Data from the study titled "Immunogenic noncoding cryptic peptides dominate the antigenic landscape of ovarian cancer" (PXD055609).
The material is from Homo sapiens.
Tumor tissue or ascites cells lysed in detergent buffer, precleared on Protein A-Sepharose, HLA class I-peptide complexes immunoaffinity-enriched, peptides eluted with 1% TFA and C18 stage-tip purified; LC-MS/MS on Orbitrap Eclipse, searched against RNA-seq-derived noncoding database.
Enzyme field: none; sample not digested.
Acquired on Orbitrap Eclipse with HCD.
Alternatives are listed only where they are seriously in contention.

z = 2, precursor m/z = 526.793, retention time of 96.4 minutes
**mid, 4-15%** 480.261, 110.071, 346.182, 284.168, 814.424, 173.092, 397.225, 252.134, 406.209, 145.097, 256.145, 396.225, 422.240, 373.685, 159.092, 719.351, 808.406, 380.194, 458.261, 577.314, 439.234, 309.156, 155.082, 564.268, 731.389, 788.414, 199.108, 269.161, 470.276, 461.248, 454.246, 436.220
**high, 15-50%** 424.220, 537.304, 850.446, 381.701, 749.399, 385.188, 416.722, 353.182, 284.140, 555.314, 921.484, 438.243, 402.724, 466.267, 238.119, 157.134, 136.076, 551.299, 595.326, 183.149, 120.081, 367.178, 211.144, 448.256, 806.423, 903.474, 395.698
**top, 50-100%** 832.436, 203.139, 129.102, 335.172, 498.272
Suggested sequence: IPWTPPGTAL [probable]
PTMs: none
Molecular formula: C51H77N11O13
Theoretical neutral mass: 1051.5702 Da
Backbone bonds with an ion: 7 of 9
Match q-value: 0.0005
Taxon: Homo sapiens
Precursor neutral mass: 1051.571 Da
Marked peaks: [(203.14, "y2"), (458.26, "y5"), (555.31, "y6"), (211.14, "b2"), (397.23, "b3"), (498.27, "b4"), (595.33, "b5"), (749.40, "b7"), (850.45, "b8"), (921.48, "b9"), (537.30, "y6-H2O"), (480.26, "b4-H2O"), (577.31, "b5-H2O"), (731.39, "b7-H2O"), (832.44, "b8-H2O"), (903.47, "b9-H2O"), (183.15, "a2"), (470.28, "a4"), (145.10, "internal TA-CO"), (155.08, "internal PG"), (173.09, "internal TA"), (199.11, "internal TP"), (252.13, "internal PPG"), (256.15, "internal PW-CO"), (284.14, "internal PW"), (353.18, "internal TPPG"), (367.18, "internal PWT-H2O"), (385.19, "internal PWT"), (424.22, "internal PPGTA"), (159.09, "imm. W")]